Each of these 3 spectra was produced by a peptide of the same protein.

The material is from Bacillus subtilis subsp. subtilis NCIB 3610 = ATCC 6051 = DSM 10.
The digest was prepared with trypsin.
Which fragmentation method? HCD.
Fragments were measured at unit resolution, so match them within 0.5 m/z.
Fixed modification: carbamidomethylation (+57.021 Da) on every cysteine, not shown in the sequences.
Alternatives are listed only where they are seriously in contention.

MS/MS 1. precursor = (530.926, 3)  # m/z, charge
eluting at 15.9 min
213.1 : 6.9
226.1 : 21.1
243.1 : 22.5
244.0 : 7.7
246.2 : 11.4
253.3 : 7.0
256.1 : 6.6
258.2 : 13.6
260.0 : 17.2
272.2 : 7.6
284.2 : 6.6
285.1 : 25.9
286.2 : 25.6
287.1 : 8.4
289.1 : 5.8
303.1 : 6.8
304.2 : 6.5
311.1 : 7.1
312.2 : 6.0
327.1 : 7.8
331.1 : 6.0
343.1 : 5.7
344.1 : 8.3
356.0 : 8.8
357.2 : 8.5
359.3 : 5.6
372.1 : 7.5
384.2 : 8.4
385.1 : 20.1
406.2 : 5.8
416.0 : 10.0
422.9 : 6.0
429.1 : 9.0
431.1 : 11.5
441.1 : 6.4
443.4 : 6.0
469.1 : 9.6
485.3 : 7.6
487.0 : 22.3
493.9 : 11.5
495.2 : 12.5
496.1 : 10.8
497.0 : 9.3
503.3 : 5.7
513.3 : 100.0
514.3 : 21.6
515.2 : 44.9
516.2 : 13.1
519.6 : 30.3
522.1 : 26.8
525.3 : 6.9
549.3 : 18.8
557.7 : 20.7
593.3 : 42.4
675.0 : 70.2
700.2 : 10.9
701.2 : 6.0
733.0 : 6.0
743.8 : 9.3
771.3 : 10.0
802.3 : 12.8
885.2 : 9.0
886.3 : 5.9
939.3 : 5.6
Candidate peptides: {"NQYAQTNAGKPQDR": "99%"}
Labelled peaks: 675.0: y12 2+ | 515.2: y4 | 593.3: y11 2+ | 243.1: b2 | 226.1: b2-NH3 | 557.7: y10 2+ | 258.2: y4 2+ or y7 3+ | 516.2: y4 isotope | 802.3: b7-H2O | 493.9: y9 2+ | 700.2: y6 | 771.3: y7 | 885.2: y8 | 272.2: y2-H2O | 701.2: y6 isotope | 443.4: y8 2+ | 886.3: y8 isotope | 406.2: b3

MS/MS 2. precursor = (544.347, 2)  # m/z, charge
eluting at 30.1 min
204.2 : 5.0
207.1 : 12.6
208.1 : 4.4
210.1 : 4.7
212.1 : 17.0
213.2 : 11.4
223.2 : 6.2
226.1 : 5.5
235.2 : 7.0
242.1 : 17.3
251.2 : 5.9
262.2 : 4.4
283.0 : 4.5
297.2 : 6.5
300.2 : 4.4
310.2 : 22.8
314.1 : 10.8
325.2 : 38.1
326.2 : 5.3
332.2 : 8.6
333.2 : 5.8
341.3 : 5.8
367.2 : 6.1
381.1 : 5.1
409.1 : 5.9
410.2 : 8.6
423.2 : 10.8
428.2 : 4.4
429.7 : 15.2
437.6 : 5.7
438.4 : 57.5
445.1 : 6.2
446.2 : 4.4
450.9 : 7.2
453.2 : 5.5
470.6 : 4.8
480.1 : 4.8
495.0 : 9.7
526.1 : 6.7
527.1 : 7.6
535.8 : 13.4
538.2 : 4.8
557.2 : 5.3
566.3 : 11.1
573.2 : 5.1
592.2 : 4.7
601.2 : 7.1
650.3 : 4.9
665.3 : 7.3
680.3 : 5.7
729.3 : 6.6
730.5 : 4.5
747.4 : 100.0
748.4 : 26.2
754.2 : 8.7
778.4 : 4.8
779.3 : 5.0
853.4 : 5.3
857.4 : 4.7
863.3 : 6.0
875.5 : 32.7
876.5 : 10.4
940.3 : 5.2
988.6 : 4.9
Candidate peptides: {"VLKPNIIYK": "99%"}
Labelled peaks: 747.4: y6 | 438.4: y7 2+ | 875.5: y7 | 748.4: y6 isotope | 310.2: y2 | 213.2: b2 | 423.2: y3 | 876.5: y7 isotope | 495.0: y8 2+ | 341.3: b3 | 650.3: y5 | 988.6: y8

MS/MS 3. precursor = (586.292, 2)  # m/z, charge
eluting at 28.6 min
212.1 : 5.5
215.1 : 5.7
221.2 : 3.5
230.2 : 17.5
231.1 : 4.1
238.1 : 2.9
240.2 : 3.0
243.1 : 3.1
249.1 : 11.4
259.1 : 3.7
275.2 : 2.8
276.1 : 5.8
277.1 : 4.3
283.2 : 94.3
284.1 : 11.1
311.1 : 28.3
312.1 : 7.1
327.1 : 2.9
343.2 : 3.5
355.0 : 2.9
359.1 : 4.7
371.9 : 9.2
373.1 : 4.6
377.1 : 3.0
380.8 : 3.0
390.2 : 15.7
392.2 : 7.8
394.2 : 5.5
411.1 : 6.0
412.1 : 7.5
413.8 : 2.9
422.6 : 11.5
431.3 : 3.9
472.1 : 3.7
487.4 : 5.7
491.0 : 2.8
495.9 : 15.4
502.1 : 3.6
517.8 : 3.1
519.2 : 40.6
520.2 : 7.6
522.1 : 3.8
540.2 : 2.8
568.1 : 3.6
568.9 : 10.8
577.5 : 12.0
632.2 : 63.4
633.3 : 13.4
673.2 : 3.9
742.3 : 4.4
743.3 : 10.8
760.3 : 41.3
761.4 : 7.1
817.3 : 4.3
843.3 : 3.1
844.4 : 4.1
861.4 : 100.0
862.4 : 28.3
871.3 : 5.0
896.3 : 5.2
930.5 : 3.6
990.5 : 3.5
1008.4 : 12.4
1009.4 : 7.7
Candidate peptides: {"YFTQIENTR": "99%"}
Labelled peaks: 861.4: y7 | 283.2: a2 | 632.2: y5 | 760.3: y6 | 519.2: y4 | 862.4: y7 isotope | 311.1: b2 | 390.2: y3 | 633.3: y5 isotope | 1008.4: y8 | 577.5: precursor-H2O 2+ | 743.3: y6-NH3 | 1009.4: y8 isotope | 520.2: y4 isotope | 412.1: b3 | 761.4: y6 isotope | 276.1: y2 | 394.2: b3-H2O | 896.3: b7 | 742.3: y6-H2O | 844.4: y7-NH3 | 522.1: b4-H2O | 259.1: y2-NH3 | 843.3: y7-H2O | 540.2: b4

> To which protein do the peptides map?
Toxin YeeF (yeeF, O31506).

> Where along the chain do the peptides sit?
YFTQIENTR (278-286), VLKPNIIYK (522-530), NQYAQTNAGKPQDR (560-573).

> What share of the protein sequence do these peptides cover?
32 out of 669 residues (5%).